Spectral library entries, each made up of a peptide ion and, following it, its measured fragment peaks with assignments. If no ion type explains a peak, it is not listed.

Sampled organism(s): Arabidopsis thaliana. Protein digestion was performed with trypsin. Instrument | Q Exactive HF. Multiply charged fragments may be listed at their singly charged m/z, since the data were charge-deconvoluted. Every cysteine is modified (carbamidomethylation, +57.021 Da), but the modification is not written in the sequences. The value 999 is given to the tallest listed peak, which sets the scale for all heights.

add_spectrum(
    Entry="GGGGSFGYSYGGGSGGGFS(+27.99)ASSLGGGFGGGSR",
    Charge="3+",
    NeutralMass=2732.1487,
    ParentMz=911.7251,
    mass_to_charge=np.array([201.124, 229.094, 298.115, 316.124, 376.194, 433.216, 445.183, 463.193, 502.203, 520.213, 580.285, 637.306, 655.281, 665.267, 683.275, 694.327, 734.314, 751.348, 770.308, 864.433, 915.360, 951.464, 972.387, 990.399, 1020.485, 1038.497, 1109.533, 1191.471, 1206.552, 1224.557, 1344.526, 1362.537, 1509.610, 1851.736]),
    i=np.array([15, 15, 22, 30, 36, 116, 48, 38, 36, 25, 56, 118, 29, 101, 74, 274, 29, 999, 31, 204, 45, 180, 19, 17, 15, 165, 51, 20, 15, 117, 31, 59, 26, 20]),
    assignment=["internal SL", "b4", "b5-18", "b5", "y4", "y5", "b6-18", "b6", "b7-18", "b7", "y6", "y7", "a8", "b8-18", "b8", "y8", "y9-17", "y9", "b9", "y10", "b10-18", "y11", "b11-18", "b11", "y12-18", "y12", "y13", "b14", "y14-18", "y14", "b17-18", "b17", "b18", "b22-18"]
)
How sure: 90%